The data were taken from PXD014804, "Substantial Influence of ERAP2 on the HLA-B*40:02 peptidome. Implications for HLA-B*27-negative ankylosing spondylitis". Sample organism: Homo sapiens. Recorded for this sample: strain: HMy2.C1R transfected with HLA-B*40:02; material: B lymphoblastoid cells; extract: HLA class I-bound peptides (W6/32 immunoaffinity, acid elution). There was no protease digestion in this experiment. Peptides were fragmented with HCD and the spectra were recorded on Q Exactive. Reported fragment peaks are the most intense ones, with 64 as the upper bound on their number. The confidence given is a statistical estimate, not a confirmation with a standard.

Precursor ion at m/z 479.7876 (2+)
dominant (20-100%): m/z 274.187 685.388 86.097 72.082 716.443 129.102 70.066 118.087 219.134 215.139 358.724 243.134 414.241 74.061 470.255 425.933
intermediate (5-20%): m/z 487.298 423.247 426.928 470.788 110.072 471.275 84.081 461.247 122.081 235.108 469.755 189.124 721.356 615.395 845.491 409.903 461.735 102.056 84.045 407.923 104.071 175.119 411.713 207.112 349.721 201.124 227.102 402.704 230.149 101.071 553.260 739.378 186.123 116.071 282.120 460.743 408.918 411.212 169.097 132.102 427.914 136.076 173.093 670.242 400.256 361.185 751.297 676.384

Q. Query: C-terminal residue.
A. The residue is leucine or isoleucine (L/I).

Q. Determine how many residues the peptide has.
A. It contains 9 residues.

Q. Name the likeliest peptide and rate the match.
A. IETKGRAAL
Certainty: 0.99
Other possibilities: none

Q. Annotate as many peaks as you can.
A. y1 132.102; y5 487.298; y6 615.395; y7 716.443; y7++ 358.724; y8 845.491; y8++ 423.247; b2 243.134; b8++ 414.241; y7-H2O++ 349.721; a2 215.139; precursor-H2O++ 470.788; precursor-NH3++ 471.275; Imm-T 74.061; Imm-E-H2O 84.045; Imm-K-NH3 84.081; Imm-L/I 86.097; Imm-E 102.056

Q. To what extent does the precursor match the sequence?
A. Taking 479.7876 as the calculated m/z, the error equals -0.1 ppm.

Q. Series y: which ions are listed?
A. y1, y5, y6, y7 and y8.

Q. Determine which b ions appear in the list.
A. b2 and b8.